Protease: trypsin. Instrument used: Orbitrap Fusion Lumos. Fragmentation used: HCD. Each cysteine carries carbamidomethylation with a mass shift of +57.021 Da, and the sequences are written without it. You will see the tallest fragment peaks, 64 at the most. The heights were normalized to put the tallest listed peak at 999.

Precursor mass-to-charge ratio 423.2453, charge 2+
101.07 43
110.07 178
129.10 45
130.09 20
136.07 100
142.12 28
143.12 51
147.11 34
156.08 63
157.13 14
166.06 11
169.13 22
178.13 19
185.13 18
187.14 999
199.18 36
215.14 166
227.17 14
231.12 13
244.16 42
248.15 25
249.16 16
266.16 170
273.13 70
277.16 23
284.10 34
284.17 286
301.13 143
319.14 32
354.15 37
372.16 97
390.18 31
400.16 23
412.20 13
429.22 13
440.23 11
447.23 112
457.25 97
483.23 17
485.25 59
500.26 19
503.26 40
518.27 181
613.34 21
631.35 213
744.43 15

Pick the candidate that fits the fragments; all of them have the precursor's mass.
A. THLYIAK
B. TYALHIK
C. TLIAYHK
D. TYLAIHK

The answer is TLIAYHK, option C.

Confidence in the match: near certain, 99%
Identified fragments: a2 = 187.14 | y2 = 284.17 | y5 = 631.35 | y4 = 518.27 | imm H = 110.07 | y2-H2O = 266.16 | b2 = 215.14 | int. YH = 301.13 | y3 = 447.23 | imm Y = 136.07 | int. AYH = 372.16 | int. YH-CO = 273.13 | int. IAYH = 485.25 | y1-H2O = 129.10 | int. LI-CO = 199.18 | y1 = 147.11 | y1-NH3 = 130.09 | y4-H2O = 500.26 | int. IA = 185.13 | y6 = 744.43 | int. IA-CO = 157.13 | int. LI = 227.17 | y3-H2O = 429.22